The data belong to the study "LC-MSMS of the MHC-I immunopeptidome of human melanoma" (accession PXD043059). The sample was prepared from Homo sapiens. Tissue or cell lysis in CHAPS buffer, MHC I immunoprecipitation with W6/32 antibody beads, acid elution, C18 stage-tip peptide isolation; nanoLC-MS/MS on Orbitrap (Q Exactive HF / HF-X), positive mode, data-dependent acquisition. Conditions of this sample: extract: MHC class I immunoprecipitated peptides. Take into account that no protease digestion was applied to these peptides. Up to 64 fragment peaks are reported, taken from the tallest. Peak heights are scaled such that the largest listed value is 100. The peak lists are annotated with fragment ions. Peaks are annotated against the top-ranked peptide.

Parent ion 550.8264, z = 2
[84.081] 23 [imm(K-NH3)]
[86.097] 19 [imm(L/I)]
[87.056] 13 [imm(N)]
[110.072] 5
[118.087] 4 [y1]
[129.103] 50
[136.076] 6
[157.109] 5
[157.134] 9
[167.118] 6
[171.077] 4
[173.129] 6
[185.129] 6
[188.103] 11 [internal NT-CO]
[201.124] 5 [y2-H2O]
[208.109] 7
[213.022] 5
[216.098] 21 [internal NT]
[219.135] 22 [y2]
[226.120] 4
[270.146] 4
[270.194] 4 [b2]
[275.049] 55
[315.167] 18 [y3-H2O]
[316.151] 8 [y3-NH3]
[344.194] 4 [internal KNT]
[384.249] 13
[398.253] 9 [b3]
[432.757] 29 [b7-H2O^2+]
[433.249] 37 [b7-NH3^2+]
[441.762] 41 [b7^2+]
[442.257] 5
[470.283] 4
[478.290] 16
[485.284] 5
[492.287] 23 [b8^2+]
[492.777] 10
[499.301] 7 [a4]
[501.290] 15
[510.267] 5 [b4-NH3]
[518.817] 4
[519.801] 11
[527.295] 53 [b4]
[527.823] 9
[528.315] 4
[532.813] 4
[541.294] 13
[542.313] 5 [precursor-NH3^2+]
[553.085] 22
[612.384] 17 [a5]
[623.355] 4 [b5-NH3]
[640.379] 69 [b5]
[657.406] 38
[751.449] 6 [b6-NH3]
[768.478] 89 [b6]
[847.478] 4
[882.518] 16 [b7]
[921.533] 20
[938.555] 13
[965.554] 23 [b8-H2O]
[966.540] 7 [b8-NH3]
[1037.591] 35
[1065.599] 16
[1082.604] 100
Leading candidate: RLQEIKNTV [0.99]
Theoretical neutral mass: 1099.6350 Da | Error: +3.0 ppm | Explained intensity: 53% | Backbone bonds with an ion: 7 of 8 | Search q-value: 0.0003 | Measured neutral mass: 1099.638 Da